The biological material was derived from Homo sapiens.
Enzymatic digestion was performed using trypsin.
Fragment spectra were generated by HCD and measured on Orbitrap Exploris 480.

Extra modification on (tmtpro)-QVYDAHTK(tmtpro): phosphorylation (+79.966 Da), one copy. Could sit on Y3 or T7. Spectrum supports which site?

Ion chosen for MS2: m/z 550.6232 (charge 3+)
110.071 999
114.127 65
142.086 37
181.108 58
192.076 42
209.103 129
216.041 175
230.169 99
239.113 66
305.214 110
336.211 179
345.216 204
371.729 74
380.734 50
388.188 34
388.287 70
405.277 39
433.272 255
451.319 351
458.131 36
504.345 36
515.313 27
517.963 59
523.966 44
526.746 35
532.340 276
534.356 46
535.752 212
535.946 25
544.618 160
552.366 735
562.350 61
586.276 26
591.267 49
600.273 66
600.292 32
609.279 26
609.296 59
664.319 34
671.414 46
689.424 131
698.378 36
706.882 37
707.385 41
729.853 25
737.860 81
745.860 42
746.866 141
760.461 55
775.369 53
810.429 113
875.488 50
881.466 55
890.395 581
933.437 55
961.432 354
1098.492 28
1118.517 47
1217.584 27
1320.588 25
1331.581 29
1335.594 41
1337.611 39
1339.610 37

The residue carrying it is Y3: (tmtpro)-QVY(ph)DAHTK(tmtpro). What is seen for y2 at 552.366, b4 at 890.395 and b5 at 961.432 fits Y3 and does not fit T7.

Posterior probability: 99%
Peak identities:
immonium H 110.07
internal-AH-CO 181.11
internal-AH 209.10
immonium Y(ph) 216.04
internal-HT 239.11
tag ion 305.21
y3-H2O++ 336.21
y3++ 345.22
y4-H2O++ 371.73
y4++ 380.73
a1 405.28
b1 433.27
y1 451.32
internal-VY(ph)D 458.13
a2 504.35
b2-NH3 515.31
prec-H3PO4+++ 517.96
b2 532.34
y2-H2O 534.36
prec-H2O+++ 544.62
y2 552.37
b7-H2O++ 591.27
b7++ 600.27
y7-H2O++ 600.29
y7++ 609.30
y3-H2O 671.41
y3 689.42
y4 760.46
b3 775.37
y5 875.49
b4 890.40
a5 933.44
b5 961.43
b6 1098.49
y6 1118.52
y7 1217.58